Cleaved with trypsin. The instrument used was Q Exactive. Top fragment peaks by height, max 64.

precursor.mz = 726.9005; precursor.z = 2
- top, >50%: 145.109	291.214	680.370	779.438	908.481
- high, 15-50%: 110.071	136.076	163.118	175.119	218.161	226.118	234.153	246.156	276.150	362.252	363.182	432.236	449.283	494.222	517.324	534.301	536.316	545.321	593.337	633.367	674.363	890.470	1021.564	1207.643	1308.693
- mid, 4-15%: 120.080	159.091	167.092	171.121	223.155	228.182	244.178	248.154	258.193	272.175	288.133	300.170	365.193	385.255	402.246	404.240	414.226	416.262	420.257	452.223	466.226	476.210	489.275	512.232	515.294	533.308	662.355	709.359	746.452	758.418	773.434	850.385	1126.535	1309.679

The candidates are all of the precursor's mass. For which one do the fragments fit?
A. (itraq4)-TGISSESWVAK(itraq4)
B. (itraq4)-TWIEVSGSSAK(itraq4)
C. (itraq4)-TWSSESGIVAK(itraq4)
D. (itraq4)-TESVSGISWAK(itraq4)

(itraq4)-TWIEVSGSSAK(itraq4), listed as B. b and y ion matches: 6 for A, 15 for B, 6 for C and 4 for D.

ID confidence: firm, 99%
Matched peaks: [(145.109, "intact tag"), (159.091, "imm. W"), (218.161, "a1"), (246.156, "b1"), (272.175, "internal WI-CO"), (291.214, "y1"), (300.170, "internal WI"), (362.252, "y2"), (404.240, "a2"), (414.226, "b2-H2O"), (432.236, "b2"), (449.283, "y3"), (517.324, "a3"), (536.316, "y4"), (545.321, "b3"), (593.337, "y5"), (662.355, "y6-H2O"), (674.363, "b4"), (680.370, "y6"), (773.434, "b5"), (779.438, "y7"), (890.470, "y8-H2O"), (908.481, "y8"), (1021.564, "y9"), (1207.643, "y10")]